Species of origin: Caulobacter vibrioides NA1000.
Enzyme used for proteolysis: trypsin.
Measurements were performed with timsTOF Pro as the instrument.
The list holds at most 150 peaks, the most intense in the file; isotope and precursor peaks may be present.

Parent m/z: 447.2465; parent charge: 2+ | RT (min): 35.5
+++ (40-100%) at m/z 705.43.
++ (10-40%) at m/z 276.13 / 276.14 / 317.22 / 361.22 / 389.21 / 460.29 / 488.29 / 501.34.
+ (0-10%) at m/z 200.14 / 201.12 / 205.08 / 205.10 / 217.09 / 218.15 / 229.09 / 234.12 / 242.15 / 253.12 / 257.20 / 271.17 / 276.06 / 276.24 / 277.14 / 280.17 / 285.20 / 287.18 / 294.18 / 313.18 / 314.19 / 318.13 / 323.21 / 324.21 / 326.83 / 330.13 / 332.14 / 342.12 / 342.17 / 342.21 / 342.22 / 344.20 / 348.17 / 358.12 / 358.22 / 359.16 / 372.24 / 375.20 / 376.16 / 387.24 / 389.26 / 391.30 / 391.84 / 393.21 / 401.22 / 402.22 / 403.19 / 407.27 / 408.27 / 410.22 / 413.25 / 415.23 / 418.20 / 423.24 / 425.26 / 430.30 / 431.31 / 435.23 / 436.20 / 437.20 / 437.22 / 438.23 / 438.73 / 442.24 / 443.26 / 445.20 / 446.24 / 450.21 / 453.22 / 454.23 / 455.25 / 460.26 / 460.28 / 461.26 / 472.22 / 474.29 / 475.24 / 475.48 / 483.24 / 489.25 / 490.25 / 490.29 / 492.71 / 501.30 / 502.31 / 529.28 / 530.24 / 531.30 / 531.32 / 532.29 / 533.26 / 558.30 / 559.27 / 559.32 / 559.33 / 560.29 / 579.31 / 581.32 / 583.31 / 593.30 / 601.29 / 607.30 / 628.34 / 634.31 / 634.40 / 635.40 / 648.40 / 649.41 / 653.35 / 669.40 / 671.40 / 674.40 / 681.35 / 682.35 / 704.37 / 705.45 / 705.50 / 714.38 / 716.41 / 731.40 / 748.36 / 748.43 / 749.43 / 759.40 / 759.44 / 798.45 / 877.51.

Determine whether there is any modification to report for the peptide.
Modifications to report: none.

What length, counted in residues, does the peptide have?
A total of 9 residues.

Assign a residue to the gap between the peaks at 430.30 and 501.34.
A difference of 71.04 is observed; it matches alanine (A), residue mass 71.04.

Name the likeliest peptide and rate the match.
GMGFALVAK, 99%

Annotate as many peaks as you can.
{"200.14": "y2-H2O+", "201.12": "y2-NH3+", "218.15": "y2+", "276.13": "internal GFA", "277.14": "internal GFA iso1", "317.22": "y3+", "389.21": "internal GFAL", "410.22": "y8-NH3++", "430.30": "y4+", "431.31": "y4+ iso1", "501.34": "y5+", "559.27": "b6-H2O+", "648.40": "y6+", "705.43": "y7+"}